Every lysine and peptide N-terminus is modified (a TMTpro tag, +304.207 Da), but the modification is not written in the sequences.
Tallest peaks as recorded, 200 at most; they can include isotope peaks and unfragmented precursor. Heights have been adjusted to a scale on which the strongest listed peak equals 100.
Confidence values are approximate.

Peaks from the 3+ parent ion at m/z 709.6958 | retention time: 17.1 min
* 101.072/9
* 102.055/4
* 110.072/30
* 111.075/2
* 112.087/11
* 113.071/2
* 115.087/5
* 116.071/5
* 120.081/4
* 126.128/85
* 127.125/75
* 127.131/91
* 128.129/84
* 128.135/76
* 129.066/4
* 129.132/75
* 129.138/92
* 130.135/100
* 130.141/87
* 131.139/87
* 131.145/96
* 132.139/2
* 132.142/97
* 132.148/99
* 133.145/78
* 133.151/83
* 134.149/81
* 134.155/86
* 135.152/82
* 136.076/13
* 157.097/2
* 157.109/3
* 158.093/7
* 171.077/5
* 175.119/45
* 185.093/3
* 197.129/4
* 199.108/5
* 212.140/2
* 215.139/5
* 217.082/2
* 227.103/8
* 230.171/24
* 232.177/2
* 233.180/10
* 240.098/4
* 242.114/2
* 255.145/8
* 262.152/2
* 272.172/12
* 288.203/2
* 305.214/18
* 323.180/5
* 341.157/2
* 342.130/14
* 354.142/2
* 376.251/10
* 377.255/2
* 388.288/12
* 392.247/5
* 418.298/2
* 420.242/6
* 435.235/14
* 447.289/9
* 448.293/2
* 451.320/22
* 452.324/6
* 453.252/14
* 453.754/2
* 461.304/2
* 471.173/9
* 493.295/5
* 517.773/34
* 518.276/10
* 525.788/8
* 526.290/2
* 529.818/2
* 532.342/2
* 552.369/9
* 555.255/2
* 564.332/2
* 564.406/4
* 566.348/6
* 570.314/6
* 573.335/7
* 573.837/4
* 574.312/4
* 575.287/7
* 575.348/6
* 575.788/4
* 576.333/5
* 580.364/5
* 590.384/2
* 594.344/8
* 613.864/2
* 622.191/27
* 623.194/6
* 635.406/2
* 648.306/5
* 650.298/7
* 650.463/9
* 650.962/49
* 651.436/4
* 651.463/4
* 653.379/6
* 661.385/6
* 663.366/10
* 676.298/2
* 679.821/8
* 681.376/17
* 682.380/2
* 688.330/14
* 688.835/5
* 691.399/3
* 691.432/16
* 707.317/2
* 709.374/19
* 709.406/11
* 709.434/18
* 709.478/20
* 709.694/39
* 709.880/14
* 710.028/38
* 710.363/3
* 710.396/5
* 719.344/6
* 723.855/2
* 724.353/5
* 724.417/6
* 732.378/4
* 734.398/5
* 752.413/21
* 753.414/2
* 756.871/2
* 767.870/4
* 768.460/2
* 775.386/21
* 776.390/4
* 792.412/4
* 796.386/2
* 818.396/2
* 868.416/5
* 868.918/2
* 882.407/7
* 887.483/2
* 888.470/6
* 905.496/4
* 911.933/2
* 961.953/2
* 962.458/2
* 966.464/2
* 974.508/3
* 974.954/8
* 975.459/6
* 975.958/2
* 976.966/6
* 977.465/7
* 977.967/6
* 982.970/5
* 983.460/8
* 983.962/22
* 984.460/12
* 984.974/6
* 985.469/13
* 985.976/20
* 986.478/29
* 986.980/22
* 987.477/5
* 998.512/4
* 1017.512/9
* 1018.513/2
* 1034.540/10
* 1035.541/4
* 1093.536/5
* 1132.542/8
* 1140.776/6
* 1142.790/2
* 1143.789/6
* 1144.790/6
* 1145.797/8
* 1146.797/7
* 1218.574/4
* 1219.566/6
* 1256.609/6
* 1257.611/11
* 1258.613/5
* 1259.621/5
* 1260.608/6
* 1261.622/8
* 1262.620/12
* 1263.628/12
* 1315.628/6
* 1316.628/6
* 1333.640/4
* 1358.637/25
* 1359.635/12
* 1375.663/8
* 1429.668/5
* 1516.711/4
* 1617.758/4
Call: STTSAPEDEISNRYPR, secure
PTMs: only the fixed ones
Share of listed intensity explained: 72%
Backbone bonds with an ion: 12 of 15
Protein: PRKC apoptosis WT1 regulator protein (Pawr, Q925B0)
Species: Mus musculus
Neutral mass: 2126.066 Da
Residues whose order the peaks leave open: P6-E7, S11-R13
Explained peaks: {"102.055": "immonium E", "112.087": "immonium R-NH3", "126.128": "reporter ion", "127.125": "reporter ion", "127.131": "reporter ion", "128.129": "reporter ion", "128.135": "reporter ion", "129.132": "reporter ion", "129.138": "reporter ion", "130.135": "reporter ion", "130.141": "reporter ion", "131.139": "reporter ion", "131.145": "reporter ion", "132.139": "reporter ion", "132.142": "reporter ion", "132.148": "reporter ion", "133.145": "reporter ion", "133.151": "reporter ion", "134.149": "reporter ion", "134.155": "reporter ion", "135.152": "reporter ion", "136.076": "immonium Y", "157.109": "y1-H2O", "158.093": "y1-NH3", "175.119": "y1", "255.145": "y2-NH3", "272.172": "y2", "305.214": "cleaved tag", "342.130": "int(PED)", "392.247": "b1", "435.235": "y3", "453.252": "y7++", "453.754": "y7++ isotope", "471.173": "int(PEDE)", "493.295": "b2", "517.773": "y8++", "518.276": "y8++ isotope", "566.348": "a3", "574.312": "y4-NH3", "575.287": "y9++", "575.788": "y9++ isotope", "576.333": "b3-H2O", "594.344": "b3", "653.379": "a4", "663.366": "b4-H2O", "679.821": "y11-NH3++", "681.376": "b4", "682.380": "b4 isotope", "688.330": "y11++", "688.835": "y11++ isotope", "709.694": "precursor+++", "710.028": "precursor+++ isotope", "710.363": "precursor+++ 2nd isotope", "723.855": "y12++", "724.417": "a5", "734.398": "b5-H2O", "752.413": "b5", "753.414": "b5 isotope", "775.386": "y6-NH3", "776.390": "y6-NH3 isotope", "792.412": "y6", "868.416": "y15++", "868.918": "y15++ isotope", "887.483": "y7-H2O", "888.470": "y7-NH3", "905.496": "y7", "1017.512": "y8-NH3", "1018.513": "y8-NH3 isotope", "1034.540": "y8", "1035.541": "y8 isotope", "1093.536": "b8", "1132.542": "y9-NH3", "1260.608": "y10-H2O", "1261.622": "y10-H2O isotope", "1262.620": "y10-H2O 2nd isotope", "1263.628": "y10-H2O 3rd isotope", "1358.637": "y11-NH3", "1359.635": "y11-NH3 isotope", "1375.663": "y11", "1429.668": "y12-NH3", "1516.711": "y13-NH3", "1617.758": "y14-NH3"}

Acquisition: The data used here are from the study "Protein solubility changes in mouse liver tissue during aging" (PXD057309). Sample organism: Mus musculus. Enzymatic digestion was performed using trypsin. Fragmentation: HCD; instrument: Orbitrap Exploris 480.